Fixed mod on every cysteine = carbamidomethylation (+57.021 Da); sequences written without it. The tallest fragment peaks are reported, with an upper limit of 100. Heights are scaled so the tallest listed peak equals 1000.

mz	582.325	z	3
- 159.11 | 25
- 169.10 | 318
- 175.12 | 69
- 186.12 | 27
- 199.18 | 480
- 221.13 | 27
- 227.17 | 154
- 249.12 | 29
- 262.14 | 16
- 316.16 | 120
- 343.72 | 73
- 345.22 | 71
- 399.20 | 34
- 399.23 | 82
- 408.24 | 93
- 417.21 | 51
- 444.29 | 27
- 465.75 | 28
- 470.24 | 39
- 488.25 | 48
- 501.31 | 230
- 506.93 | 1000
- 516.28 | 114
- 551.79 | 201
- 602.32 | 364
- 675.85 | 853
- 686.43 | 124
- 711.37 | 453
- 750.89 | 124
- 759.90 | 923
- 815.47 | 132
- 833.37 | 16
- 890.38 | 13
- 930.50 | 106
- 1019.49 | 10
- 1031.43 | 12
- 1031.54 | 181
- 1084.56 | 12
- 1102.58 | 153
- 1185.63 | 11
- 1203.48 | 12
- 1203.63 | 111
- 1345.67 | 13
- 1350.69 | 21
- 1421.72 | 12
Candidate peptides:
#1 IIPAFTATDEGKGVAVR (confidence 99%)
Chemical formula: C78H129N21O24 | Monoisotopic mass: 1743.9519 Da | Backbone bonds with an ion: 13 of 16 | Measured neutral mass: 1743.953 Da
Annotated peaks: 169.10 -> internal-PA; 175.12 -> y1; 186.12 -> internal-GK; 199.18 -> a2; 221.13 -> internal-FT-CO; 227.17 -> b2; 249.12 -> internal-FT; 316.16 -> internal-PAF; 343.72 -> y7^2; 345.22 -> y3; 399.23 -> y8-H2O^2; 408.24 -> y8^2; 417.21 -> internal-PAFT; 444.29 -> y4; 465.75 -> y9^2; 488.25 -> internal-PAFTA; 501.31 -> y5; 506.93 -> y15^3; 516.28 -> y10^2; 551.79 -> y11^2; 602.32 -> y12^2; 675.85 -> y13^2; 686.43 -> y7; 711.37 -> y14^2; 750.89 -> y15-H2O^2; 759.90 -> y15^2; 815.47 -> b8; 930.50 -> b9; 1031.54 -> y10; 1084.56 -> y11-H2O; 1102.58 -> y11; 1185.63 -> y12-H2O; 1203.63 -> y12; 1350.69 -> y13; 1421.72 -> y14

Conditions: The sample under study is from Mycolicibacterium smegmatis. Sample conditions: material: cells; genotype: wild type (untagged); time: stationary phase (24 h); medium: Middlebrook 7H9 with 0.2% glycerol and 0.05% Tween 80; extract: anti-FLAG immunoprecipitation eluate. Protein cleavage by trypsin. These are HCD spectra acquired on Orbitrap Fusion Lumos.